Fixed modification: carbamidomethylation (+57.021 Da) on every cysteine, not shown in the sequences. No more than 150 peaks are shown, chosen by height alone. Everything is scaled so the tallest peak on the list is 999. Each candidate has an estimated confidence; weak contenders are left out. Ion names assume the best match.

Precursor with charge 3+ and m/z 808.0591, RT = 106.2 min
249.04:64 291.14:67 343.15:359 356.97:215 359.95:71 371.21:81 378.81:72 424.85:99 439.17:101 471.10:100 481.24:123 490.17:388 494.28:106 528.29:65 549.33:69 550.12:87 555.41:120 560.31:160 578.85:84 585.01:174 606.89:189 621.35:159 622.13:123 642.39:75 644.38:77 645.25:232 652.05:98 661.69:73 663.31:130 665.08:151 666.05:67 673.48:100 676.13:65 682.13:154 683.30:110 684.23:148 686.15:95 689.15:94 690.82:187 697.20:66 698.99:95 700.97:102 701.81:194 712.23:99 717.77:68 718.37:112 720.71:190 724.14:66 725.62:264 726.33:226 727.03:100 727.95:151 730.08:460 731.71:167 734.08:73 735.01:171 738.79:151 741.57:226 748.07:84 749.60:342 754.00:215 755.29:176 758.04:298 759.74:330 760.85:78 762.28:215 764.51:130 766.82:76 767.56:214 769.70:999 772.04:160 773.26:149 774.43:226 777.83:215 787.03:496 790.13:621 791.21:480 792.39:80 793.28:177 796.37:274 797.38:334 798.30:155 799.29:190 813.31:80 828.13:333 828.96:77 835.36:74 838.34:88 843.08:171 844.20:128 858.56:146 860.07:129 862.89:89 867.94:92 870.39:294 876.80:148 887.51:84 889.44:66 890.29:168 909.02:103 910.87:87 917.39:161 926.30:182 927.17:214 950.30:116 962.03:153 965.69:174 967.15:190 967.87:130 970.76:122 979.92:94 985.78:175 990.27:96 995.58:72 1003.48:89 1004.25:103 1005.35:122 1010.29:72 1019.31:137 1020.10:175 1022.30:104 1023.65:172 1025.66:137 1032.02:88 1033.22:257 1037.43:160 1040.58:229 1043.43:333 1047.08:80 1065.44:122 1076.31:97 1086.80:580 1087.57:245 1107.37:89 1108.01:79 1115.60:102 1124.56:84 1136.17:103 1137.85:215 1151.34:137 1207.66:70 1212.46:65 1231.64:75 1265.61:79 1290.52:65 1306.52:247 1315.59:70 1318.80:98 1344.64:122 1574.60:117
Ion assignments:
y3	343.15
y4	490.17
y5	621.35
y7(2+)	424.85
y14(2+)	813.31
y17(2+)	962.03
b7	684.23
b8	797.38
b10	1043.43
b12	1231.64
b15	1574.60
b18(2+)	967.15
b19(2+)	1040.58
b21(2+) or y20-H2O(2+)	1124.56
b8 isotope	798.30
Call: GVDLDALLDMSTDDLVQMFPAR (fairly confident)
Modifications: none; Mass error: -0.1 ppm; Matched intensity: 12%; Measured neutral mass: 2421.155 Da; Order not fixed by the main ion series: G1-D5, A6-L7, D9-M10, S11-T12, D13-L15, V16-Q17, P20-R22

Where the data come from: Protease: trypsin. For these spectra the fragmentation method was CID. Low-resolution MS/MS; allow 0.5 m/z on fragment masses.